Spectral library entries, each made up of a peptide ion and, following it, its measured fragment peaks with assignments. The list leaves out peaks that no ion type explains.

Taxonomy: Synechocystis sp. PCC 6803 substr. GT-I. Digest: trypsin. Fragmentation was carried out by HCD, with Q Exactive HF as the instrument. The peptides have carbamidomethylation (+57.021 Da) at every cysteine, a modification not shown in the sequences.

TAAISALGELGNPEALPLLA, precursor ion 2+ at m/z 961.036
211.14/100 = int LP
413.28/92 = y4
183.15/53 = int LP-CO
324.23/41 = int LPL
203.14/23 = y2
515.28/21 = b6
298.14/21 = int PEA
244.13/19 = b3
814.43/19 = b9
1098.58/18 = b12
497.27/17 = b6-H2O
628.37/14 = b7
227.10/12 = int PE
927.51/11 = b10
796.42/10 = b9-H2O
1395.72/9 = b15
610.36/9 = b7-H2O
411.22/8 = int PEAL
1081.56/8 = b12-NH3
1508.80/7 = b16
357.21/7 = b4
526.36/6 = y5
823.49/6 = y8
Reliability: high, 99%

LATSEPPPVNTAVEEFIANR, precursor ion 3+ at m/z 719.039
878.44/100 = y7
977.51/95 = y8
300.16/64 = int AVE
827.93/60 = y15++ iso1
749.39/57 = y6
360.20/53 = y3
778.90/52 = y14++
827.44/52 = y15++
358.16/45 = int VEE
620.35/44 = y5
473.28/38 = y4
175.12/36 = y1
185.13/36 = b2
1048.54/30 = y9
502.25/28 = b5
157.13/27 = a2
391.23/25 = int PPPV
505.28/21 = int PPPVN
Reliability: high, 99%